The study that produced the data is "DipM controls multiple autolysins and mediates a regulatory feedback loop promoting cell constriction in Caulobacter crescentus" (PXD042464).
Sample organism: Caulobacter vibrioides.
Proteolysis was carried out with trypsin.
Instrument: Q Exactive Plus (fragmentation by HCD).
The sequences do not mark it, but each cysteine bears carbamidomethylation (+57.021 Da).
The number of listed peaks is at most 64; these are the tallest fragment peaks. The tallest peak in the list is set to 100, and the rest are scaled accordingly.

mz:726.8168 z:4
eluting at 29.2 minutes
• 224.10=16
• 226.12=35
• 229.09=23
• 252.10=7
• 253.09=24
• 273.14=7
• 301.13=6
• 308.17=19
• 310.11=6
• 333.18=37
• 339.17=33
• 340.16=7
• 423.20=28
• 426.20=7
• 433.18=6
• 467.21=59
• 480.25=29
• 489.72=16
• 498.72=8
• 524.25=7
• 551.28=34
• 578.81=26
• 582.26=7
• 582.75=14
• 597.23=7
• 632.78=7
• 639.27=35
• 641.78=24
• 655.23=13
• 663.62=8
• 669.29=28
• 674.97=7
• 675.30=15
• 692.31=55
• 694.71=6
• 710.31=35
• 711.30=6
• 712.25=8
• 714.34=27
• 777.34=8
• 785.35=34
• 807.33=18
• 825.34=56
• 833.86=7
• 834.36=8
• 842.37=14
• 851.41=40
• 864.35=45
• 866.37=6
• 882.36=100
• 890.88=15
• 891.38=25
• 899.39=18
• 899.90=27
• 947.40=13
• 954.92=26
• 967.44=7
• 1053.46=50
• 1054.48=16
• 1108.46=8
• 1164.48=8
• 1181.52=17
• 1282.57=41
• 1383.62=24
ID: LGHDTDADGPQNNWTTQSDHYAFGEK 99%
Modifications: none
Molecular formula: C124H174N36O46
Calculated monoisotopic mass: 2903.2383 Da
Protein match: Aminopeptidase (CCNA_02588, A0A0H3CB14)
Protein positions: 227-252
Organism: Caulobacter vibrioides
Order not fixed by the main ion series: L1-H3, P10-Q11, S18-D19, G24-K26
What each peak is: [(333.18, "y3+"), (480.25, "y4+"), (551.28, "y5+"), (714.34, "y6+"), (851.41, "y7+"), (426.20, "y7++"), (1053.46, "y9+"), (1181.52, "y10+"), (1282.57, "y11+"), (641.78, "y11++"), (1383.62, "y12+"), (692.31, "y12++"), (785.35, "y13++"), (842.37, "y14++"), (899.39, "y15++"), (674.97, "y17+++"), (866.37, "y23+++"), (308.17, "b3+"), (423.20, "b4+"), (524.25, "b5+"), (639.27, "b6+"), (710.31, "b7+"), (825.34, "b8+"), (882.36, "b9+"), (582.26, "y10-H2O++"), (582.75, "y10-NH3++"), (632.78, "y11-H2O++"), (833.86, "y14-NH3++"), (890.88, "y15-NH3++"), (954.92, "y16-NH3++"), (807.33, "b8-H2O+"), (864.35, "b9-H2O+"), (226.12, "PQ internal"), (229.09, "NN internal"), (253.09, "HD internal"), (273.14, "NW-CO internal"), (301.13, "NW internal"), (310.11, "GHD internal"), (675.30, "y17+++ isotope"), (834.36, "y14-NH3++ isotope"), (891.38, "y15-NH3++ isotope"), (899.90, "y15++ isotope")]